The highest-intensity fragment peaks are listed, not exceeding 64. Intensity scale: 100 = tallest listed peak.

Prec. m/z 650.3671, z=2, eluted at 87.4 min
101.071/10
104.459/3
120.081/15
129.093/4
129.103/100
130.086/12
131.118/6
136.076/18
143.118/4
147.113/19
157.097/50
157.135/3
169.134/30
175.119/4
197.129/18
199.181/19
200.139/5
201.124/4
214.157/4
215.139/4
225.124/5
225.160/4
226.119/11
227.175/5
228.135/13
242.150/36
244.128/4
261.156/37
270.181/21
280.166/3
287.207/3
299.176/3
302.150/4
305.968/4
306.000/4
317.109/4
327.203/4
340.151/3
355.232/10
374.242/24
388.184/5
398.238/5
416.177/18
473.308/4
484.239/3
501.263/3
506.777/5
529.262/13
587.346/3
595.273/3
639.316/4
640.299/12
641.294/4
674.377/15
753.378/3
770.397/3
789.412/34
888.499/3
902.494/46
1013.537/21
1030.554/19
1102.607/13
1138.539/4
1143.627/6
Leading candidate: [Carbamyl]-IIQLDSNVINK
Confidence: strong
Chemical formula: C56H98N16O19 | Precursor error: +0.2 ppm | Matched intensity: 67% | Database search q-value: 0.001 | Protein: 4Fe-4S ferredoxin, iron-sulfur binding domain protein, delta subunit (CD630_01150, Q18CK1) | Taxon: Clostridioides difficile
Ion assignments: immonium Q = 101.07; a1 = 129.10; y1-NH3 = 130.09; y1 = 147.11; b1 = 157.10; internal IN-CO = 200.14; internal IQ-CO = 214.16; internal IN = 228.14; internal IQ = 242.15; y2-NH3 = 244.13; y2 = 261.16; b2 = 270.18; internal DSN = 317.11; internal NVI = 327.20; internal IQL = 355.23; y3 = 374.24; b3 = 398.24; internal DSNV = 416.18; y4 = 473.31; y9-H2O++ = 506.78; y5 = 587.35; y6 = 674.38; y7 = 789.41; y8 = 902.49; y9-NH3 = 1013.54; y9 = 1030.55; y10 = 1143.63

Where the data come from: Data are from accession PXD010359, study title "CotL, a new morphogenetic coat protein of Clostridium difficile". Sample from Clostridioides difficile 630. Conditions of this sample: strain: 630; material: spores; extract: total spore proteins, urea 8 M. For digestion, trypsin was used. Fragmentation: HCD; instrument: Q Exactive HF.